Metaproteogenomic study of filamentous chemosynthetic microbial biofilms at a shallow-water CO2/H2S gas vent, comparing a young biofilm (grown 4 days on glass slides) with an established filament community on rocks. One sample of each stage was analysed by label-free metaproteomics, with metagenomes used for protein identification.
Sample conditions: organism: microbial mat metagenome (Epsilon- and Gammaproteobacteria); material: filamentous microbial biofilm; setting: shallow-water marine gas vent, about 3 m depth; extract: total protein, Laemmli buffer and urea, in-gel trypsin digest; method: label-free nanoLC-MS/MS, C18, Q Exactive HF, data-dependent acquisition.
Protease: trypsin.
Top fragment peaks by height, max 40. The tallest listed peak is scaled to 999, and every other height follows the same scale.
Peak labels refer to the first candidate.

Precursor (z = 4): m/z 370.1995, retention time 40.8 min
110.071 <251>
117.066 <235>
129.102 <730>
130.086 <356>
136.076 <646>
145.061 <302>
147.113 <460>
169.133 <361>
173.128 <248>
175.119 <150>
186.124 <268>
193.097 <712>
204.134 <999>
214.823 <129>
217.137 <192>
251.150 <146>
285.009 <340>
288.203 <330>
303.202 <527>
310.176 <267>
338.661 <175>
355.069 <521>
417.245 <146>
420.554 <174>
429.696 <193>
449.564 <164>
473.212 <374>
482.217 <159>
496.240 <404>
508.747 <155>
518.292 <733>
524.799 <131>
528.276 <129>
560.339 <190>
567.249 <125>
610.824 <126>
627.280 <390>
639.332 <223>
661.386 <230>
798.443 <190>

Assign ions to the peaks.
ion	m/z
Imm-H	110.071
y1-H2O	129.102
y1-NH3	130.086
y1	147.113
a2	173.128
y2-H2O	186.124
y2	204.134
y3	303.202
y10++	524.799
y6	560.339
b6	567.249
y12++	610.824
y13++	639.332
y7	661.386
y8	798.443

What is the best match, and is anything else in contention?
{"LSGGDHLHTGTVVGK": "secure"}

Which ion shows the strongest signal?
What appears at m/z 204.134 is y2, namely the last 2 residues (GK), charge 1+.

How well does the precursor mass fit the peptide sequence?
The error is +0.3 ppm, given a calculated m/z of 370.1994.